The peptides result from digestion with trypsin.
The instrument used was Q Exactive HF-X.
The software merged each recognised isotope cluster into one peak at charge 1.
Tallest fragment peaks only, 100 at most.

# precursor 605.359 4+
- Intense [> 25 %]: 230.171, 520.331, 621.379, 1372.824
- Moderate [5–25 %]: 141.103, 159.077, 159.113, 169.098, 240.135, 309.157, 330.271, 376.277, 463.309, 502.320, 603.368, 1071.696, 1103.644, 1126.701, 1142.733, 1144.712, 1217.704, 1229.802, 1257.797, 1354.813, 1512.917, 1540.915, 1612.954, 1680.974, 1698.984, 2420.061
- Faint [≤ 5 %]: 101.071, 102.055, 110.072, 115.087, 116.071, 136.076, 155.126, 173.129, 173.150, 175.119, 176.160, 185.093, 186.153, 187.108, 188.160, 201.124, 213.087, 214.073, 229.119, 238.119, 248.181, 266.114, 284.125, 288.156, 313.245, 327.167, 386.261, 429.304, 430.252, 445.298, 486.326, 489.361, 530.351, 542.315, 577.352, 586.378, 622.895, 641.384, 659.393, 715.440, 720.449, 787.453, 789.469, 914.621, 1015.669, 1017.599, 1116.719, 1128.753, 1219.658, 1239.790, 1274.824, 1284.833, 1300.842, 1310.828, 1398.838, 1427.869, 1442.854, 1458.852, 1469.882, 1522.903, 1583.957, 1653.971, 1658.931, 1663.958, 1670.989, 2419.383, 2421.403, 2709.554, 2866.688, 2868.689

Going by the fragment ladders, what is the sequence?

Precursor at m/z 605.359 and 4+, hence neutral mass 2417.407 Da.

y ions in order from the C-terminus, measured from water plus a proton (19.018):
y1 376.277: +357.259 = K(+229.16)
y2 463.309: +87.032 = S
y3 520.331: +57.022 = G
y4 621.379: +101.048 = T
y5 720.449: +99.070 = V
Last y -> MH+ (whole peptide): 1697.97 = an unassigned stretch

b series, N-terminal residue first, counted from a proton (1.007):
b ion 659.393: +658.386 = an unassigned stretch
b ion 787.453: +128.060 = Q
b ion 1144.712: +357.259 = K(+229.16)
b ion 1257.797: +113.085 = L/I
b ion 1372.824: +115.027 = D
b ion 1469.882: +97.058 = P
b ion 1540.915: +71.033 = A
b ion 1698.984: +158.069 = a gap that could be A + S, or G + T

What the steps support is [658.386 Da]QK[+229.1629]LDPA[158.069 Da]VTGSK[+229.1629]; they leave the rest open. L stands for leucine or isoleucine, which have the same mass.

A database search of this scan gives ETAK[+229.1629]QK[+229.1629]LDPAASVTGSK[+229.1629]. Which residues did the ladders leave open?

658.386: ETAK[+229.1629], 658.385 by calculation
158.069: AS, 158.069 by calculation
Its calculated mass is 2417.410 Da, and the precursor gives 2417.407.

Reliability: 99%
Explained peaks:
m/z 101.071: Imm-Q
m/z 102.055: a1
m/z 141.103: int(PA-CO)
m/z 159.077: int(AS)
m/z 159.113: int(SV-CO)
m/z 169.098: int(PA)
m/z 173.129: int(VT-CO)
m/z 187.108: int(SV)
m/z 201.124: int(VT)
m/z 213.087: b2-H2O
m/z 229.119: int(LD)
m/z 230.171: intact tag
m/z 240.135: int(PAA)
m/z 284.125: b3-H2O
m/z 288.156: int(SVT)
m/z 327.167: int(PAAS)
m/z 376.277: y1
m/z 429.304: int(AK[+229.1629])
m/z 445.298: y2-H2O
m/z 463.309: y2
m/z 486.326: int(K[+229.1629]Q)
m/z 502.320: y3-H2O
m/z 520.331: y3
m/z 530.351: int(TAK[+229.1629])
m/z 586.378: int(K[+229.1629]LD)
m/z 603.368: y4-H2O
m/z 621.379: y4
m/z 641.384: b4-H2O
m/z 659.393: b4
m/z 720.449: y5
m/z 787.453: b5
m/z 789.469: y6-H2O
m/z 914.621: int(AK[+229.1629]QK[+229.1629])
m/z 1116.719: a6
m/z 1126.701: b6-H2O
m/z 1144.712: b6
m/z 1229.802: a7
m/z 1239.790: b7-H2O
m/z 1257.797: b7
m/z 1354.813: b8-H2O
m/z 1372.824: b8
m/z 1469.882: b9
m/z 1512.917: a10
m/z 1522.903: b10-H2O
m/z 1540.915: b10
m/z 1670.989: a12
m/z 1680.974: b12-H2O
m/z 1698.984: b12